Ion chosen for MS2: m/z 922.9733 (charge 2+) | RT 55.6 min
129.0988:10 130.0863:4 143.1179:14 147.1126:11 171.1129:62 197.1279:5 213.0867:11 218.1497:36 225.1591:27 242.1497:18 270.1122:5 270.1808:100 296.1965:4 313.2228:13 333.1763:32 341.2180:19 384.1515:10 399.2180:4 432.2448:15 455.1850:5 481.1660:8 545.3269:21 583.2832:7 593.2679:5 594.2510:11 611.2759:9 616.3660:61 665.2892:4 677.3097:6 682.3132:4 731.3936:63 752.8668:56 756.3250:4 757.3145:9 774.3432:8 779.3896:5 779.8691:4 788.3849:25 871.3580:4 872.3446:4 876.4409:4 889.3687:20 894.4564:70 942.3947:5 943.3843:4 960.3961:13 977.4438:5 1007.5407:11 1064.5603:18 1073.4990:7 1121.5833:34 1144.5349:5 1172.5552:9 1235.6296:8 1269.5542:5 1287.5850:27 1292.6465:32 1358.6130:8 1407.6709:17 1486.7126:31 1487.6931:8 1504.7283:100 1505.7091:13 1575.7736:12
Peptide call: VAVAPDGNGGIYN[Deamidated]ALVDAK, almost certain, 99%
Modified residues: deamidation on N13; Bonds covered: 17 of 18; Protein's organism: Sordaria macrospora; Precursor neutral mass: 1843.932 Da; Order not fixed by the main ion series: V1-A2
Peak identities:
130.0863	y1-NH3
143.1179	a2
147.1126	y1
171.1129	b2
213.0867	internal-PD
218.1497	y2
242.1497	internal-AVA
270.1808	b3
313.2228	a4
333.1763	y3
341.2180	b4
384.1515	internal-PDGN
432.2448	y4
545.3269	y5
616.3660	y6
731.3936	y7
752.8668	y15++
779.8691	y16-NH3++
788.3849	y16++
876.4409	y8-H2O
894.4564	y8
1007.5407	y9
1064.5603	y10
1121.5833	y11
1235.6296	y12
1292.6465	y13
1407.6709	y14
1486.7126	y15-H2O
1487.6931	y15-NH3
1504.7283	y15
1575.7736	y16

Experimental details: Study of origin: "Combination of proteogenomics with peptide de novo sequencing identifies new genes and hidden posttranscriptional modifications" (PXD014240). The sample originates from Sordaria macrospora. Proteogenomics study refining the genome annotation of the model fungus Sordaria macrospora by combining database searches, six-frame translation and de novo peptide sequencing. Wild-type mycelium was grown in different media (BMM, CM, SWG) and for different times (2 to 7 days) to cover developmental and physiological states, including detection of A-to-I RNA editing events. Experimental condition: strain: R19027 (wild type); genotype: wild type; genome: PRJNA391581; material: mycelium; time: 7 days; medium: BMM liquid medium; method: trypsin digestion, pH 8. For digestion, trypsin was used.